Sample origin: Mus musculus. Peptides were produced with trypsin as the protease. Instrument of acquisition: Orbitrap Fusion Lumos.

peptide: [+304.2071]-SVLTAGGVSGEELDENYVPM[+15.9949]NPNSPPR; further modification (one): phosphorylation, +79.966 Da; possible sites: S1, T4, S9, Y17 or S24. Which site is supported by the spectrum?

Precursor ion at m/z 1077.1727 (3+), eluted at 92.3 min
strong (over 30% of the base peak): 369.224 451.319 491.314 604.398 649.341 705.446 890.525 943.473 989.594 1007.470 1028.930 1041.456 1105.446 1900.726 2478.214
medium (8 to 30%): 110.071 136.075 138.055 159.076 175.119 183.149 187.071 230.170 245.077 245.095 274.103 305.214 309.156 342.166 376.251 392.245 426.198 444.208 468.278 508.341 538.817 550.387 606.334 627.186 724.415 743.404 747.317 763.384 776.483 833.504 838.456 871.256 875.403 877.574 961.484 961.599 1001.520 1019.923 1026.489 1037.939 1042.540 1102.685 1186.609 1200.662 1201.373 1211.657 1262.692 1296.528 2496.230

It is S24, and not Y17, that fits y6 at 747.317 and y9 at 1105.446. The ions y6 at 747.317, y9 at 1105.446 and b11 at 1262.692 fit S24 and not S9. The evidence from b4 at 705.446, b7 at 890.525 and b8 at 989.594 fits S24 and not T4. The site of modification is S24; the peptide is [+304.2071]-SVLTAGGVSGEELDENYVPM[+15.9949]NPNS[+79.9663]PPR.

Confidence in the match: confident, 99%
Interpreted peaks:
175.119,y1
369.224,y3
747.317,y6
1105.446,y9
392.245,b1
491.314,b2
604.398,b3
705.446,b4
776.483,b5
833.504,b6
890.525,b7
989.594,b8
1262.692,b11
649.341,y6-H3PO4
763.384,y7-H3PO4
1007.470,y9-H3PO4
1041.456,y9-CH4SO
961.599,a8
274.103,int. SGE
136.075,immonium Y
305.214,whole tag